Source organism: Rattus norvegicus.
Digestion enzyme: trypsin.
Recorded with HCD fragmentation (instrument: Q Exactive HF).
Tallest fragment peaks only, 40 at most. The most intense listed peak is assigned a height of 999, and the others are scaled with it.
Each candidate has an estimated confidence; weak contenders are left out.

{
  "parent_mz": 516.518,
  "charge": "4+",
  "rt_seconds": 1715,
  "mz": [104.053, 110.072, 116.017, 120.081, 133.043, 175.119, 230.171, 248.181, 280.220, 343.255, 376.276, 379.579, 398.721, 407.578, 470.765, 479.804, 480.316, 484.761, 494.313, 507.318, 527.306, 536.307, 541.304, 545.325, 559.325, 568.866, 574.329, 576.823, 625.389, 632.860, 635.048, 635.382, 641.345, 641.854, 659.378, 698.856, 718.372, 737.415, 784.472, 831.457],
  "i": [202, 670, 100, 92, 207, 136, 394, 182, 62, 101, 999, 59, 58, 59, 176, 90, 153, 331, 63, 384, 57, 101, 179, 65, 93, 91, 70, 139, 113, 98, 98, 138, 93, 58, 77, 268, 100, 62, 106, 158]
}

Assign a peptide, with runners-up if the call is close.
[+229.1629]-YSTHLHLAEDC[+57.0215]MK[+229.1629] [very high, 99%]

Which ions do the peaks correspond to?
y1 376.276 | y2 507.318 | b4 718.372 | b5 831.457 | b6^2 484.761 | b7^2 541.304 | b8^2 576.823 | b9^2 641.345 | b10^2 698.856 | M immonium 104.053 | H immonium 110.072 | C(cam) immonium 133.043 | tag ion 230.171